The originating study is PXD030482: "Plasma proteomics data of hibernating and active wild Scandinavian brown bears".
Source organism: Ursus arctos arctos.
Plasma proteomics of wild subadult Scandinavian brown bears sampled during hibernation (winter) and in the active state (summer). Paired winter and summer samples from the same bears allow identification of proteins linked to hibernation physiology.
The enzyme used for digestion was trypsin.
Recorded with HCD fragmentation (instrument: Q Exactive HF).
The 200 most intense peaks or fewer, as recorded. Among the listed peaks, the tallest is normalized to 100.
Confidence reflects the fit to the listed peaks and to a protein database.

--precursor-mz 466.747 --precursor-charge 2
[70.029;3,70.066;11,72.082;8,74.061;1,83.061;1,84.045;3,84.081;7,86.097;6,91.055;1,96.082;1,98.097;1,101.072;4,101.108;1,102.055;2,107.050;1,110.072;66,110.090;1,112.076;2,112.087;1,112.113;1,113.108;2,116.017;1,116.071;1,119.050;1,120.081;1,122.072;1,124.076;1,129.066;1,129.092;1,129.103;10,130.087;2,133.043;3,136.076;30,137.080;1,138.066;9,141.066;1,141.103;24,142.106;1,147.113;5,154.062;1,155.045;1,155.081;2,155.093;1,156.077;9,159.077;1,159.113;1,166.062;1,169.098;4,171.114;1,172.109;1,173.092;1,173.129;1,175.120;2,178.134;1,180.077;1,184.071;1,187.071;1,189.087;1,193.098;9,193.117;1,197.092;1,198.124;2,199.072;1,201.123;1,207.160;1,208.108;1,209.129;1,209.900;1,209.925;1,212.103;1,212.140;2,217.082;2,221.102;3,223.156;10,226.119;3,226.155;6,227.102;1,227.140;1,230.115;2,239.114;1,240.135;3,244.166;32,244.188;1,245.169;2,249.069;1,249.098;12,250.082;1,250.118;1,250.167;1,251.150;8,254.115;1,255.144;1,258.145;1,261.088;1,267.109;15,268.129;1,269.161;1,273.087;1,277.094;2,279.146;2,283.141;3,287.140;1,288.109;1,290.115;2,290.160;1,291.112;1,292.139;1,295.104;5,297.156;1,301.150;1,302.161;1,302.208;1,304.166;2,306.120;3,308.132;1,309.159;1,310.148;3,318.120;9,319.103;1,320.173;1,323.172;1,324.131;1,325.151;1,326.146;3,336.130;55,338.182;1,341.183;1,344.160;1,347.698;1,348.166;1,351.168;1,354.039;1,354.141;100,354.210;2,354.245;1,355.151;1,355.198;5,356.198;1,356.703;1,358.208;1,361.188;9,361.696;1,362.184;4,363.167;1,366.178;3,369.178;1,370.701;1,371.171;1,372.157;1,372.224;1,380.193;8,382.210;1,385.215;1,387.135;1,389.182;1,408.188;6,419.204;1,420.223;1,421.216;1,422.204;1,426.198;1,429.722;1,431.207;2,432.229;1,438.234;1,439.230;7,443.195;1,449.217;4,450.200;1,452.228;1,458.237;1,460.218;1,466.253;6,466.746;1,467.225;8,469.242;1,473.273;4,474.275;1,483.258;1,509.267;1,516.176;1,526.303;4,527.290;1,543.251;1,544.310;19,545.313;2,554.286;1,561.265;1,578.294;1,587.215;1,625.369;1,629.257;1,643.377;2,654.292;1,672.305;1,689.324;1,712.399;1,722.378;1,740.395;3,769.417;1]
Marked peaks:
- 70.066: immonium P
- 72.082: immonium V
- 74.061: immonium T
- 84.045: immonium Q-NH3
- 84.081: immonium K-NH3
- 101.072: immonium Q
- 101.108: immonium K
- 129.103: y1-H2O
- 130.087: y1-NH3
- 136.076: immonium Y
- 137.080: immonium Y M+1
- 147.113: y1
- 193.098: a2
- 226.155: y2-H2O
- 227.140: y2-NH3
- 240.135: internal S[Dehydrated]VA
- 244.166: y2
- 245.169: y2 M+1
- 283.141: internal ATQ-H2O
- 290.115: b3
- 301.150: internal ATQ
- 341.183: internal S[Dehydrated]VAT
- 347.698: y7-H2O 2+
- 355.198: y3-NH3
- 356.198: y3-NH3 M+1
- 361.188: a4
- 371.171: b4-H2O
- 372.224: y3
- 389.182: b4
- 429.722: y8-NH3 2+
- 438.234: y8 2+
- 458.237: precursor-NH3 2+
- 460.218: b5
- 466.746: precursor 2+
- 473.273: y4
- 474.275: y4 M+1
- 526.303: y5-H2O
- 543.251: b6-H2O
- 544.310: y5
- 545.313: y5 M+1
- 561.265: b6
- 625.369: y6-H2O
- 643.377: y6
- 672.305: b7-NH3
- 689.324: b7
- 712.399: y7
Candidate: GYS[Dehydrated]VATQPK (0.85)
PTMs: dehydration on S3
Chemical formula: C42H65N11O13
Calculated mass: 931.4763 Da
Matched intensity: 29%
Bond coverage: 8 of 8
Measured neutral mass: 931.479 Da